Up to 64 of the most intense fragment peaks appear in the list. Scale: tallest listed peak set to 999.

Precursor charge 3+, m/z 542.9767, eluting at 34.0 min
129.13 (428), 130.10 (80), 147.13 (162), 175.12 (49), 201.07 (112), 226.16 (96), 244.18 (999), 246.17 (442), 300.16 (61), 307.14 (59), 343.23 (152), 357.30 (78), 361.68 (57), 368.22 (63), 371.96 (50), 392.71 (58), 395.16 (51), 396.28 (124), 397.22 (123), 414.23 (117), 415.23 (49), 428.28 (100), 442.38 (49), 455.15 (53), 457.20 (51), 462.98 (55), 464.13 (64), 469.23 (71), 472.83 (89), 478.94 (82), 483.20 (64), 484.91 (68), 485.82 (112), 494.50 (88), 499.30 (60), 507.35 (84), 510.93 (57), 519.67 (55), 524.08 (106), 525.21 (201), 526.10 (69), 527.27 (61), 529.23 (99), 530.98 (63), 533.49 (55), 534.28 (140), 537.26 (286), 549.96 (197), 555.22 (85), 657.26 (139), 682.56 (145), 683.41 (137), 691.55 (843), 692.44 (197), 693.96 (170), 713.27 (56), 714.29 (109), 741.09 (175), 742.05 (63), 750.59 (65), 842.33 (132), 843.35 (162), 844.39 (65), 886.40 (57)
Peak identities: 147.13 = y1 +K, 246.17 = y2 +V, 529.23 = y5 +PAD, 657.26 = y6 +K, 714.29 = y7 +G, 843.35 = y8 +E, 472.83 = y9(2+) +T, 442.38 = b4, 555.22 = b5 +I, 392.71 = b7(2+) +KT, 457.20 = b8(2+) +E, 485.82 = b9(2+) +G, 549.96 = b10(2+) +K, 691.55 = b13(2+) +PAD, 741.09 = b14(2+) +V, 494.50 = b14(3+), 343.23 = y3-18, 682.56 = b13-18(2+), 226.16 = a2, 129.13 = a1 or y1-18, 414.23 = y4-18 or a4, 844.39 = y8 isotope
Plausible peptides:
1. RPTSIKTEGKPADVK - 99%
Modified residues: none
Elemental formula: C70H123N21O23
Intensity explained: 46%
Bond coverage: 9 of 14

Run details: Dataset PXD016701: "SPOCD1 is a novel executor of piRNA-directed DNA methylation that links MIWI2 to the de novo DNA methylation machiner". The sample under study is from Mus musculus. Digested with trypsin. Mass spectrometer: Orbitrap Fusion Lumos. Fragmentation method: HCD. Fragment tolerance: 0.5 m/z.